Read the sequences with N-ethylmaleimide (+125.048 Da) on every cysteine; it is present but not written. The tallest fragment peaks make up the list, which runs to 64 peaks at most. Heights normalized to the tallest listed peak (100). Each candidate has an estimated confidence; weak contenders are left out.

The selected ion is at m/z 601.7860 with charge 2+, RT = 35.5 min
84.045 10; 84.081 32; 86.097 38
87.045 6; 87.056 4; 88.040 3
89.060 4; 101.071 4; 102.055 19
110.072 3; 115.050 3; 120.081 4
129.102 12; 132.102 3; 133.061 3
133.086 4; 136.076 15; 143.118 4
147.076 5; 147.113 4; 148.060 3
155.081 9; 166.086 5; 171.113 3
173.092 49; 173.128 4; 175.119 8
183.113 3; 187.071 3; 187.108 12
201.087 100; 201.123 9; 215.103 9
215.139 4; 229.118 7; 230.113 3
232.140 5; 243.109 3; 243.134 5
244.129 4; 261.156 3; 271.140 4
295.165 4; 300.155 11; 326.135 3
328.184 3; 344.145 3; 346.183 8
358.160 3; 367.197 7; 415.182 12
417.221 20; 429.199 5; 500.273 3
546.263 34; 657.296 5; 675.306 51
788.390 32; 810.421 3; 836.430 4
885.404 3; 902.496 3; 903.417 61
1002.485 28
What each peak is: 175.12 is y1 | 232.14 is y2 | 346.18 is y3 | 417.22 is y4 | 546.26 is y5 | 675.31 is y6 | 788.39 is y7 | 903.42 is y8 | 1002.49 is y9 | 201.09 is b2 | 300.16 is b3 | 415.18 is b4 | 885.40 is y8-H2O | 173.09 is a2 | 187.11 is internal VD-CO | 201.12 is internal EV-CO | 215.10 is internal VD | 215.14 is internal LE-CO | 229.12 is internal EV | 243.11 is internal ANG | 243.13 is internal LE | 326.14 is internal EVD-H2O | 328.18 is internal VDL | 344.15 is internal EVD | 358.16 is internal DLE | 84.05 is imm. E-H2O | 86.10 is imm. L/I | 87.06 is imm. N | 88.04 is imm. D | 102.06 is imm. E
Rank 1: AEVDLEEANGR
Match probability: 99%
Elemental formula: C48H79N15O21
Precursor neutral mass: 1201.557 Da
Specificity: one end was not made by the enzyme
Stretches of unproven order: A1-E2

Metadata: In terms of species, the sample is from Caenorhabditis elegans. The enzyme used for digestion was trypsin. The instrument in this experiment was Q Exactive HF; ions were fragmented by HCD.